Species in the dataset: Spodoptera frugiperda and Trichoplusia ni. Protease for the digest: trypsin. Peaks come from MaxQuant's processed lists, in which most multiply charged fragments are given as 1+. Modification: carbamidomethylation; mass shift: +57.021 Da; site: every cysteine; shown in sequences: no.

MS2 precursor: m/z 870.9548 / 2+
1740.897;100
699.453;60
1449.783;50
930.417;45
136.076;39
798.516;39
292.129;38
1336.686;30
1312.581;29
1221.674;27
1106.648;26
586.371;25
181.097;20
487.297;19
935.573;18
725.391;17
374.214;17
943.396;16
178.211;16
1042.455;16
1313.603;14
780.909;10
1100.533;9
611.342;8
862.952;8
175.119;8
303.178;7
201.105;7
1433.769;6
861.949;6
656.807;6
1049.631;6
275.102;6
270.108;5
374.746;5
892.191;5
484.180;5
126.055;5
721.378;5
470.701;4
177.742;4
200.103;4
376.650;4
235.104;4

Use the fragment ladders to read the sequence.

At charge 2+, a precursor m/z of 870.9548 gives a neutral mass of 1739.895 Da.

Series: y; read from: C-terminus; start: water plus a proton (19.018):
y1 175.119: +156.101 = R
y ion 303.178: +128.059 = a gap that could be Q, or A + G
y ion 374.214: +71.036 = A
y ion 487.297: +113.083 = L/I
y ion 586.371: +99.074 = V
y ion 699.453: +113.082 = L/I
y ion 798.516: +99.063 = V
y ion 935.573: +137.057 = H
y ion 1049.631: +114.058 = N
y ion 1106.648: +57.017 = G
y ion 1221.674: +115.026 = perhaps D
y ion 1336.686: +115.012 = D
y ion 1449.783: +113.097 = L/I
Intact peptide (MH+) less the final y ion: 291.12 = a gap that could be Q + Y

From the N-terminus, the b series, with one proton (1.007) as its origin:
b2 292.129: +291.122 = a gap that could be Q + Y
b ion 943.396: +651.267 = a gap, left open
b ion 1042.455: +99.059 = V

The steps fix <gap 291.122>LD<gap 115.026>GNHVLVLA<gap 128.059>R, where a mass stands for residues that they leave open. Mass does not tell L from I, so L stands for either.

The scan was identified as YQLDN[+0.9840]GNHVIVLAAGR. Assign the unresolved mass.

YQ accounts for the 291.122 gap (calc. 291.122).
N[+0.9840] accounts for the 115.026 gap (calc. 115.027).
AG accounts for the 128.059 gap (calc. 128.059).
The peptide's calculated mass is 1739.895 Da.

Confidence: 0.99
Fragment assignments: 136.08 imm. Y, 175.12 y1+, 200.10 AAG internal, 275.10 b2-NH3+, 292.13 b2+, 303.18 y3+, 374.21 y4+, 487.30 y5+, 586.37 y6+, 611.34 y12++, 699.45 y7+, 725.39 y14++, 780.91 y15-NH3++, 798.52 y8+, 861.95 prec-H2O++, 935.57 y9+, 943.40 b8+, 1042.46 b9+, 1049.63 y10+, 1106.65 y11+, 1221.67 y12+, 1336.69 y13+, 1449.78 y14+, 1740.90 prec+